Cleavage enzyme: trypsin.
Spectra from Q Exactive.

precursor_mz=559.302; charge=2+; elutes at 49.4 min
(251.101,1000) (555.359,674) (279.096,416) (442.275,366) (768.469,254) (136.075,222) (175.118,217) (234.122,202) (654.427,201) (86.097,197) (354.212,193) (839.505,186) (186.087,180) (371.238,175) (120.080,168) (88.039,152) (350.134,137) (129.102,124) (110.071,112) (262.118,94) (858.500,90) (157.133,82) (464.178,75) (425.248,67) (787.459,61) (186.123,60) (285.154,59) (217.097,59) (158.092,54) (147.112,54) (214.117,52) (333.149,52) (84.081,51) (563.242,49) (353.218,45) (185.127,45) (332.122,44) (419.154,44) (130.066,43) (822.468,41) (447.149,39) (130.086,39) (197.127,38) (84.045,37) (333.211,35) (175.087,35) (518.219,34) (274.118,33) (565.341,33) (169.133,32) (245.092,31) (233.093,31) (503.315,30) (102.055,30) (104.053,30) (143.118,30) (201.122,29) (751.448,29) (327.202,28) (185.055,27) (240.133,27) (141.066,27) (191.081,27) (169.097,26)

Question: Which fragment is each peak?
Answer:
* 175.118 = y1
* 371.238 = y3
* 442.275 = y4
* 555.359 = y5
* 654.427 = y6
* 768.469 = y7
* 839.505 = y8
* 279.096 = b2
* 350.134 = b3
* 464.178 = b4
* 563.242 = b5
* 158.092 = y1-NH3
* 354.212 = y3-NH3
* 425.248 = y4-NH3
* 751.448 = y7-NH3
* 332.122 = b3-H2O
* 447.149 = b4-NH3
* 88.039 = a1
* 251.101 = a2
* 157.133 = IA-CO internal
* 169.097 = AP internal
* 169.133 = PV-CO internal
* 185.127 = IA internal
* 186.087 = AN internal
* 186.123 = NV-CO internal
* 197.127 = PV internal
* 214.117 = NV internal
* 285.154 = ANV internal
* 327.202 = NVI internal
* 86.097 = Imm-L/I
* 136.075 = Imm-Y

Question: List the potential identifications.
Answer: DYANVIAPVR - 0.99